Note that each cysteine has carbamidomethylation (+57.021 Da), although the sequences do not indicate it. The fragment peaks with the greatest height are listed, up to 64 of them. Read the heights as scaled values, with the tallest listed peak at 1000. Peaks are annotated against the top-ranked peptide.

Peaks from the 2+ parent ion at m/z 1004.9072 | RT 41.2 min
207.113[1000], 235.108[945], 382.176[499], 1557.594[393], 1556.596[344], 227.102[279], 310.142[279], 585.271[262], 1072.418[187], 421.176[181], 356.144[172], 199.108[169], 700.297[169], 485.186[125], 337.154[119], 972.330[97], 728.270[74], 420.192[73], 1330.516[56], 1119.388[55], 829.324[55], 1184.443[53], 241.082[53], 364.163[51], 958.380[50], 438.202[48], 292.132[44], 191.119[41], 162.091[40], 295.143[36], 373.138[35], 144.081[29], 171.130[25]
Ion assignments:
310.142: y2 +M(diox)K
438.202: y3 +Q
585.271: y4 +F
700.297: y5 +D
958.380: y7 +EE
1072.418: y8 +N
1330.516: y10 +EE
1556.596: y12 +PE
235.108: b2 +SF
382.176: b3 +F
292.132: y2-H2O
420.192: y3-H2O
421.176: y3-NH3
1184.443: y9-NH3
364.163: b3-H2O
207.113: a2
199.108: int(PE-CO)
227.102: int(PE)
295.143: int(FF)
356.144: int(PEE)
373.138: int(EEN)
485.186: int(PEEE)
728.270: int(PEEENE)
1557.594: y12 iso1
Ranking:
1. SFFAPEEENEEDFQM(diox)K	0.90
Modified residues: dioxidation on M15; Calculated mass: 2007.8044 Da; Matched intensity: 91%; Backbone bonds with an ion: 10 of 15; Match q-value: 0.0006; Residues the ladder does not order: S1-F2, P5-E6, M15-K16

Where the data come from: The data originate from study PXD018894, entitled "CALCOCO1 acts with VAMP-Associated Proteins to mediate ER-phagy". Sampled organism(s): Homo sapiens. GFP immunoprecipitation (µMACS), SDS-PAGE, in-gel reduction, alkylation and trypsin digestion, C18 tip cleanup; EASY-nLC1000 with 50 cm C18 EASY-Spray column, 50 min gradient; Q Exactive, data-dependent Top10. Sample conditions: strain: Flp-In T-REx HEK293; material: cell lysate; genotype: stable expression of EGFP-CALCOCO1; treatment: bait: EGFP-CALCOCO1; extract: GFP immunoprecipitate. Digestion of the proteins employed trypsin. Mass spectrometer Q Exactive, fragmentation HCD.